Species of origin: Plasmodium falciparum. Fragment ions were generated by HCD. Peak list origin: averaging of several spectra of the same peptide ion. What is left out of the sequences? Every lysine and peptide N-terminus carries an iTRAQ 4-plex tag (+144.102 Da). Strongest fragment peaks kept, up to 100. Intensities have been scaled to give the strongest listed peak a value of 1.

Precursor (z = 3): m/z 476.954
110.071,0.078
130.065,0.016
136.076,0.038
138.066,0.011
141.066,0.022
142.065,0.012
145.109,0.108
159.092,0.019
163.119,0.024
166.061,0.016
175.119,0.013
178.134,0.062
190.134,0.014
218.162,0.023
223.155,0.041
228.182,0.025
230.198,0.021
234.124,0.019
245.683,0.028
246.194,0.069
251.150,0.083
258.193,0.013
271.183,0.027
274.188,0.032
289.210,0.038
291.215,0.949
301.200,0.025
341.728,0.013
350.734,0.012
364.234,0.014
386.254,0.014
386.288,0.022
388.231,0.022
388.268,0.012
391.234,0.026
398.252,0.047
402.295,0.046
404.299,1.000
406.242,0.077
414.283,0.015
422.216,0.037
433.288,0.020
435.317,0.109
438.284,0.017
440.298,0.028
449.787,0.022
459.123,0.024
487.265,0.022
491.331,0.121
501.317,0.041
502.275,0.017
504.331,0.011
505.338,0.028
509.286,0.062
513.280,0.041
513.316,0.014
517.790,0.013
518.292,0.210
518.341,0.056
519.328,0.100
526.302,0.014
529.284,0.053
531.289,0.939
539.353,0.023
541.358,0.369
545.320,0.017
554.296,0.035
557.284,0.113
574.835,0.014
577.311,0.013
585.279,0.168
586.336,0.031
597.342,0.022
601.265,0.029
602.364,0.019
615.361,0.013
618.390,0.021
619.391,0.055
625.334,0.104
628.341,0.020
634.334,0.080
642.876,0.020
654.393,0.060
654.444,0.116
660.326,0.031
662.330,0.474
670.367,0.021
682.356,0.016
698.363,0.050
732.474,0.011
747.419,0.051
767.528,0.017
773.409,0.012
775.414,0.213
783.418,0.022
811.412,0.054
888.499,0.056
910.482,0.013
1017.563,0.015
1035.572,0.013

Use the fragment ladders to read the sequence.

The uncharged mass of the precursor at m/z 476.954 (3+) is 1427.840 Da.

y series (read from the C-terminus; start 19.018, water plus a proton):
y1 291.215: +272.197 = K(+144.10)
y2 404.299: +113.084 = L/I
y3 541.358: +137.059 = H
y4 654.444: +113.086 = L/I
y5 767.528: +113.084 = L/I
From the final y ion to the full peptide (MH+): 661.32 = a gap, not read here

The b-ion series, read from the N-terminus, with a start of 1.007 (one proton):
b1 258.193: +257.186 = L/I with the terminal +144.10
b? 531.289: +273.096 = a mass that would fit S + W
b? 662.330: +131.041 = M
b? 775.414: +113.084 = L/I
b? 888.499: +113.085 = L/I
Step from the last b ion to MH+ less water: 522.34 = a gap, not read here

Together the steps give L(273.096 Da)MLLHLK, with each open stretch written as its mass. Read L as L or I.

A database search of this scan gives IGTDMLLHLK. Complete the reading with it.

GTD accounts for the 273.096 gap (calc. 273.096).
Whole peptide: calculated 1427.841 Da, measured 1427.840.

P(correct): 99%
Marked peaks: {"110.071": "Imm-H", "145.109": "tag ion", "223.155": "int. LH-CO", "230.198": "a1", "251.150": "int. LH", "258.193": "b1", "271.183": "y3(2+)", "274.188": "y1-NH3", "291.215": "y1", "364.234": "int. LLH", "386.288": "y2-H2O", "388.268": "a3", "398.252": "b3-H2O", "404.299": "y2", "449.787": "y6(2+)", "513.280": "b8(2+)", "531.289": "b4", "541.358": "y3", "586.336": "y9(2+)", "634.334": "a5", "654.444": "y4", "662.330": "b5", "747.419": "a6", "767.528": "y5", "775.414": "b6", "888.499": "b7"}